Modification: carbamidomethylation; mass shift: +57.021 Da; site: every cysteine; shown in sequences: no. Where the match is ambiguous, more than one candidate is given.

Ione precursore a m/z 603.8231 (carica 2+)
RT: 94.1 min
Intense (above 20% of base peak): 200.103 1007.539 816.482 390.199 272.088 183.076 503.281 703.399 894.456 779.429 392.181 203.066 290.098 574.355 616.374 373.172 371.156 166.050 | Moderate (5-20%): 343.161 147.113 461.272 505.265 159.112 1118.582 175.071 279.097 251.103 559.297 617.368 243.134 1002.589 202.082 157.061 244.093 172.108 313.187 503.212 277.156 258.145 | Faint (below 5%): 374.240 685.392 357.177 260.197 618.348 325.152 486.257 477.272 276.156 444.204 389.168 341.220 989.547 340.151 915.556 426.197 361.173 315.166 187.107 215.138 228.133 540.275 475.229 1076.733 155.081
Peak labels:
147.11: y1 +K
276.16: y2 +E
390.20: y3 +N
503.28: y4 +I
779.43: y6 +YL
894.46: y7 +D
1007.54: y8 +L
200.10: b2 +AQ
313.19: b3 +L
258.15: y2-H2O
373.17: y3-NH3
486.26: y4-NH3
1118.58: y9-NH3
559.30: y9-H2O 2+
183.08: b2-NH3
172.11: a2
228.13: IN internal
244.09: NE internal
251.10: DY-CO internal
277.16: YL internal
279.10: DY internal
341.22: LIN internal
357.18: QLD internal
392.18: LDY internal
505.27: LDYL internal
Proposed peptide: AQLDYLINEK, secure, 99%
Chemical formula: C54H87N13O18
Theoretical neutral mass: 1205.6292 Da
Error: +2.0 ppm
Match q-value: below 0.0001
Stretches of unproven order: A1-Q2, Y5-L6

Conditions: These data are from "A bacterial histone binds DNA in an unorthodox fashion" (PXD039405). Sample details: organism: Bdellovibrio bacteriovorus; material: cells; extract: whole cell extract; method: Q Exactive, HCD, 120 min gradient. Proteins were subjected to digestion with trypsin. Fragmented using HCD.